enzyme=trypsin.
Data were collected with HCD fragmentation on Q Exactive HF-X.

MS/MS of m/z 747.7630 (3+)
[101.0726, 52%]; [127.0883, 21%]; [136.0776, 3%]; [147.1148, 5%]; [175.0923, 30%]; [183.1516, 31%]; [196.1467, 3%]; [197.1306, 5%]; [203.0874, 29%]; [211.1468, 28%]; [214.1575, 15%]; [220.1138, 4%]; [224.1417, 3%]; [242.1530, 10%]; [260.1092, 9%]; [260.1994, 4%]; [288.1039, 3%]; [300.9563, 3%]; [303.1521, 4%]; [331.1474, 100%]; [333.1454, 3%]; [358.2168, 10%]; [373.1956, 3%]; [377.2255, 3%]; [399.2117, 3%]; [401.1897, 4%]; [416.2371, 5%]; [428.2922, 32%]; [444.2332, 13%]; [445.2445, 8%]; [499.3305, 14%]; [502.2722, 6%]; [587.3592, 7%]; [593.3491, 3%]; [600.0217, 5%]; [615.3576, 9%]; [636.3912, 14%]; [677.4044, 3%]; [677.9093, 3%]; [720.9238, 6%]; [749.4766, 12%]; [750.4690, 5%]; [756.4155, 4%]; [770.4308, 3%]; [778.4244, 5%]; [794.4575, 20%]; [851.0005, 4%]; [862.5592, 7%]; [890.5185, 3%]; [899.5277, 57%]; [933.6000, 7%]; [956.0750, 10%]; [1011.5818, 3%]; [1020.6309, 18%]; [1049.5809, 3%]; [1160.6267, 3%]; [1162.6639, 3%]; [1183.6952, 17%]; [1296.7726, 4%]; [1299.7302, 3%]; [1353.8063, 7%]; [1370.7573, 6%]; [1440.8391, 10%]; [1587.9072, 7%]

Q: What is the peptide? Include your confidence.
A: AMQLPIFSGLYSAILHAPALK
Estimated probability: 99%
Other contenders: none

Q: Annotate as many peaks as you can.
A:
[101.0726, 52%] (Q immonium); [127.0883, 21%] (n/a); [136.0776, 3%] (Y immonium); [147.1148, 5%] (y1); [175.0923, 30%] (a2); [183.1516, 31%] (int(LP-CO)); [196.1467, 3%] (n/a); [197.1306, 5%] (n/a); [203.0874, 29%] (b2); [211.1468, 28%] (int(LP)); [214.1575, 15%] (int(QL-CO)); [220.1138, 4%] (n/a); [224.1417, 3%] (n/a); [242.1530, 10%] (int(QL)); [260.1092, 9%] (int(MQ)); [260.1994, 4%] (y2); [288.1039, 3%] (n/a); [300.9563, 3%] (n/a); [303.1521, 4%] (a3); [331.1474, 100%] (b3); [333.1454, 3%] (n/a); [358.2168, 10%] (int(PIF)); [373.1956, 3%] (int(MQL)); [377.2255, 3%] (n/a); [399.2117, 3%] (n/a); [401.1897, 4%] (n/a); [416.2371, 5%] (a4); [428.2922, 32%] (y4); [444.2332, 13%] (b4); [445.2445, 8%] (n/a); [499.3305, 14%] (y5); [502.2722, 6%] (int(PIFSG)); [587.3592, 7%] (n/a); [593.3491, 3%] (n/a); [600.0217, 5%] (n/a); [615.3576, 9%] (int(PIFSGL)); [636.3912, 14%] (y6); [677.4044, 3%] (y13^2+); [677.9093, 3%] (y13^2+ M+1); [720.9238, 6%] (y14^2+); [749.4766, 12%] (y7); [750.4690, 5%] (n/a); [756.4155, 4%] (n/a); [770.4308, 3%] (n/a); [778.4244, 5%] (n/a); [794.4575, 20%] (y15^2+); [851.0005, 4%] (y16^2+); [862.5592, 7%] (y8); [890.5185, 3%] (y17-H2O^2+); [899.5277, 57%] (y17^2+); [933.6000, 7%] (y9); [956.0750, 10%] (y18^2+); [1011.5818, 3%] (y19-NH3^2+); [1020.6309, 18%] (y10); [1049.5809, 3%] (n/a); [1160.6267, 3%] (n/a); [1162.6639, 3%] (n/a); [1183.6952, 17%] (y11); [1296.7726, 4%] (y12); [1299.7302, 3%] (n/a); [1353.8063, 7%] (y13); [1370.7573, 6%] (n/a); [1440.8391, 10%] (y14); [1587.9072, 7%] (y15)

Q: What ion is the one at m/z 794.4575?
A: The signal at m/z 794.4575 corresponds to y15^2+, namely the last 15 residues (FSGLYSAILHAPALK), charge 2+.